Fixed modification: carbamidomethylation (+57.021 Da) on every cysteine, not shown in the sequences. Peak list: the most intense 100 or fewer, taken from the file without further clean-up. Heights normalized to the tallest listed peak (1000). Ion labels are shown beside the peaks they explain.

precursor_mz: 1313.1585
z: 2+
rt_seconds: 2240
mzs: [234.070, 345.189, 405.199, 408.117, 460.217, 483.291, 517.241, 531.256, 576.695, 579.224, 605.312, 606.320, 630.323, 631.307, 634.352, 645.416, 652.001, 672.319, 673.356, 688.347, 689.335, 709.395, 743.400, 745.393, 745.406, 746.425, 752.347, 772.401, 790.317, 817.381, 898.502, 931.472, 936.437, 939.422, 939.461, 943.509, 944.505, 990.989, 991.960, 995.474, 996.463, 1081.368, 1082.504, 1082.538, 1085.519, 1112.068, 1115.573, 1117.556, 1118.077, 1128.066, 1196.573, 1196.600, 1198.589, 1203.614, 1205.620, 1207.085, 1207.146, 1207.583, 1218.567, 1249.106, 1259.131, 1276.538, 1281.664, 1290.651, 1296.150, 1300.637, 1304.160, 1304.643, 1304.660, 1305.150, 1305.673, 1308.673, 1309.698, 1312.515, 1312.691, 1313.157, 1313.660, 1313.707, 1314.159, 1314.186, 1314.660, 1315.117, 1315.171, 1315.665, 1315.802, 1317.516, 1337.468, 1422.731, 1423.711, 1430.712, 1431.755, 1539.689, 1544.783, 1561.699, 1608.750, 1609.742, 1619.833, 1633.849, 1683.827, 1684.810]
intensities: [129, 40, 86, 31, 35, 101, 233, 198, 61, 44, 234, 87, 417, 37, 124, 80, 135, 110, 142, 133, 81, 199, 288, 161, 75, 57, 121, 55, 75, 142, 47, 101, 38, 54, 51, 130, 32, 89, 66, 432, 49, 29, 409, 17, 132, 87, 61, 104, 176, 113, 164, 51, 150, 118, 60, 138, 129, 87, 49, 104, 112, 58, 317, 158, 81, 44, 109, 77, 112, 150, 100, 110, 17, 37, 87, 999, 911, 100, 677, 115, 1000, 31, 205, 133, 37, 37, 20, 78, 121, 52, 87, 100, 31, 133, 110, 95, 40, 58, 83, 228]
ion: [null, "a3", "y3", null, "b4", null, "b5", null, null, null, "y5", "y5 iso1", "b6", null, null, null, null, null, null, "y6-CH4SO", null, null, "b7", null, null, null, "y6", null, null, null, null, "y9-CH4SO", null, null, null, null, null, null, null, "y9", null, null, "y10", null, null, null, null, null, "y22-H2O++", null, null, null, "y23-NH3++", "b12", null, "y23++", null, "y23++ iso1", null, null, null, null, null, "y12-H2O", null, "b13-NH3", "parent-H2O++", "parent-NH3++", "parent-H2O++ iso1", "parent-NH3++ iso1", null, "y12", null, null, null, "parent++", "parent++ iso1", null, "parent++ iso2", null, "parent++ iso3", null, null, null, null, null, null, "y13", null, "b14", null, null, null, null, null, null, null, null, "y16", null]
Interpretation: IVCSGLLQASSSNLISGSVM[Oxidation]SIEEK
Chance of being right: 99%
Molecular formula: C109H189N29O41S2 | Theoretical neutral mass: 2624.3037 Da | Precursor error: -0.5 ppm | Matched intensity: 56% | Bonds covered: 14 of 24 | Species: Mus musculus | Precursor neutral mass: 2624.302 Da

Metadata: Species of origin: Mus musculus. Recorded for this sample: material: spleen macrophages; health: beta-thalassemia; genotype: Hbbth3/+ (heterozygous beta1/beta2 globin deletion). Proteolysis: trypsin. MS/MS acquired on timsTOF Pro 2.